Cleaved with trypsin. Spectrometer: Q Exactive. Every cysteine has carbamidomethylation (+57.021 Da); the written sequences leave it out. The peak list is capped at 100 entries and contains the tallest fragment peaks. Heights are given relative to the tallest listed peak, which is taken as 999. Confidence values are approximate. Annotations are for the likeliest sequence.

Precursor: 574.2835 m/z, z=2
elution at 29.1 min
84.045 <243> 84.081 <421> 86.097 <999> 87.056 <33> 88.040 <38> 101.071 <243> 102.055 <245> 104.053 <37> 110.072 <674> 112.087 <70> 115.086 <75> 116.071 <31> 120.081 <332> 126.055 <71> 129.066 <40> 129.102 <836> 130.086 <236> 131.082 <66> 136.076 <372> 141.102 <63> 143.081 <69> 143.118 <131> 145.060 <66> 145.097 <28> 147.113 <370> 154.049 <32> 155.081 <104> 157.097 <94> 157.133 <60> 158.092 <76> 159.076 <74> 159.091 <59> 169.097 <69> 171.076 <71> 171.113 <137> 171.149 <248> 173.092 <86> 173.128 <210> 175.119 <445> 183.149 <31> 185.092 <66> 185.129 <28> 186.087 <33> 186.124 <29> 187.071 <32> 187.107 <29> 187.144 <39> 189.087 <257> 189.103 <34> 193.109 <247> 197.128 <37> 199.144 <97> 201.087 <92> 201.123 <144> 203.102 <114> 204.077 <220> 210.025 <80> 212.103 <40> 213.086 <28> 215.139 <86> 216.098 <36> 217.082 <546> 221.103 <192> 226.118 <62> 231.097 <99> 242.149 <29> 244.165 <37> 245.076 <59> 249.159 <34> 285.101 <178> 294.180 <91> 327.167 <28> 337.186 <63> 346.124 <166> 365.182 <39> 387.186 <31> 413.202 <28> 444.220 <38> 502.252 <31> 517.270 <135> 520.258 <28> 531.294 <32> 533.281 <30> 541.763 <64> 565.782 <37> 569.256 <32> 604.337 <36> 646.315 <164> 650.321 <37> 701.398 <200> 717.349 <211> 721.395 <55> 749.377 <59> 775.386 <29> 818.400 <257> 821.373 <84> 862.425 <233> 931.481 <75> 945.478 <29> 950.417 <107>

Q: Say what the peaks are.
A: Imm-E-H2O at 84.045; Imm-L/I at 86.097; Imm-E at 102.055; Imm-R-NH3 at 112.087; y1-NH3 at 158.092; y1 at 175.119; a2 at 189.087; b2 at 217.082; b4-H2O at 413.202; b5 at 502.252; y5 at 517.270; y6 at 646.315; y7 at 717.349; y8 at 818.400; y9 at 931.481

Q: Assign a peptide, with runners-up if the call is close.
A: SELTAEAEAAR [very high, 99%]

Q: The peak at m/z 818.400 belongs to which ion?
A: The peak at m/z 818.400 comes from y8, that is, the last 8 residues (TAEAEAAR), charge 1+.

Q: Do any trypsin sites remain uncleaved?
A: It has none.